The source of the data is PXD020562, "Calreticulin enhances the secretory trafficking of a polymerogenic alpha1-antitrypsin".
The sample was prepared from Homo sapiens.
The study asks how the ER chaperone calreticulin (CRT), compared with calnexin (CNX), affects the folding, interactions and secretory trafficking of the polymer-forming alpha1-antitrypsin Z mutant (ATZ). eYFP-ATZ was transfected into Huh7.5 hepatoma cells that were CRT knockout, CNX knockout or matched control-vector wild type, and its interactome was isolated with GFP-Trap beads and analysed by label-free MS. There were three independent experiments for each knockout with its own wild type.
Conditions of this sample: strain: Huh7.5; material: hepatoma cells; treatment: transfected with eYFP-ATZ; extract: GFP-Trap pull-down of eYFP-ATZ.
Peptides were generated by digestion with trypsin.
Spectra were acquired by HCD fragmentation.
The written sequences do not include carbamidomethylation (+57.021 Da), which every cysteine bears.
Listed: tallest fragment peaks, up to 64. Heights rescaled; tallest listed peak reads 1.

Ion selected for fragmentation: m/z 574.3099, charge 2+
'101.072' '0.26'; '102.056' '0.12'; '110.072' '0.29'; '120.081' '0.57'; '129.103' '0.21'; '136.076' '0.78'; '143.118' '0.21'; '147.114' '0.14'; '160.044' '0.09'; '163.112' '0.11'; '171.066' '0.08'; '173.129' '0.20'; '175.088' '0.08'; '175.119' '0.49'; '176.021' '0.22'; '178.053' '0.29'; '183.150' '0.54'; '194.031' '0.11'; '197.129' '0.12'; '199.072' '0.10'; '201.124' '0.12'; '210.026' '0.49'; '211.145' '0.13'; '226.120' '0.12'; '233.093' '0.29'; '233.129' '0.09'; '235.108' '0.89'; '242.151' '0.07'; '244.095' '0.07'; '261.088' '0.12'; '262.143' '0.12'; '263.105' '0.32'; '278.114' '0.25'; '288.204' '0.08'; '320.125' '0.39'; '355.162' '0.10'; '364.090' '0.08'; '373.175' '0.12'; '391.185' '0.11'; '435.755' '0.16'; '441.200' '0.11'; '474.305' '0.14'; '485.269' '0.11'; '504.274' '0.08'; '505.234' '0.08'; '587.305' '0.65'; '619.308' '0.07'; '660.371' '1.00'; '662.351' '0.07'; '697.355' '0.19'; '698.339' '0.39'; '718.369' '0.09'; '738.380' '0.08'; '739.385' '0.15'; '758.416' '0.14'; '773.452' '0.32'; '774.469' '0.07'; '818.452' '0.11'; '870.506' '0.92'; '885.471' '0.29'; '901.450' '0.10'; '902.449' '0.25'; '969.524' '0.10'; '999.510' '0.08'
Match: YNPIGESVLR
Chance of being right: 99%
Lower-ranked matches: -
PTMs: none | Molecular formula: C51H82N14O16 | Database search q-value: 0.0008 | From protein: AMP deaminase 2 (AMPD2, Q01433) | Species: Homo sapiens | Observed mass: 1146.605 Da | Stretches of unproven order: Y1-N2, G5-E6, S7-V8
Labelled peaks:
'101.072' '0.26' unknown; '102.056' '0.12' imm E; '110.072' '0.29' unknown; '120.081' '0.57' unknown; '129.103' '0.21' unknown; '136.076' '0.78' imm Y; '143.118' '0.21' unknown; '147.114' '0.14' unknown; '160.044' '0.09' unknown; '163.112' '0.11' unknown; '171.066' '0.08' unknown; '173.129' '0.20' unknown; '175.088' '0.08' unknown; '175.119' '0.49' y1; '176.021' '0.22' unknown; '178.053' '0.29' unknown; '183.150' '0.54' unknown; '194.031' '0.11' unknown; '197.129' '0.12' unknown; '199.072' '0.10' unknown; '201.124' '0.12' unknown; '210.026' '0.49' unknown; '211.145' '0.13' unknown; '226.120' '0.12' unknown; '233.093' '0.29' unknown; '233.129' '0.09' unknown; '235.108' '0.89' unknown; '242.151' '0.07' unknown; '244.095' '0.07' unknown; '261.088' '0.12' b2-NH3; '262.143' '0.12' unknown; '263.105' '0.32' unknown; '278.114' '0.25' b2; '288.204' '0.08' y2; '320.125' '0.39' unknown; '355.162' '0.10' unknown; '364.090' '0.08' unknown; '373.175' '0.12' int(GESV); '391.185' '0.11' unknown; '435.755' '0.16' y8++; '441.200' '0.11' unknown; '474.305' '0.14' y4; '485.269' '0.11' unknown; '504.274' '0.08' unknown; '505.234' '0.08' unknown; '587.305' '0.65' unknown; '619.308' '0.07' unknown; '660.371' '1.00' y6; '662.351' '0.07' unknown; '697.355' '0.19' unknown; '698.339' '0.39' unknown; '718.369' '0.09' unknown; '738.380' '0.08' unknown; '739.385' '0.15' unknown; '758.416' '0.14' unknown; '773.452' '0.32' y7; '774.469' '0.07' unknown; '818.452' '0.11' unknown; '870.506' '0.92' y8; '885.471' '0.29' unknown; '901.450' '0.10' unknown; '902.449' '0.25' unknown; '969.524' '0.10' unknown; '999.510' '0.08' unknown
Apparently also in the isolation window: DFGIQPVEDK, charge 2, m/z 574.29; its peaks: y1 147.114, b2 263.105, b3 320.125, y3 391.185, y5 587.305, y8 885.471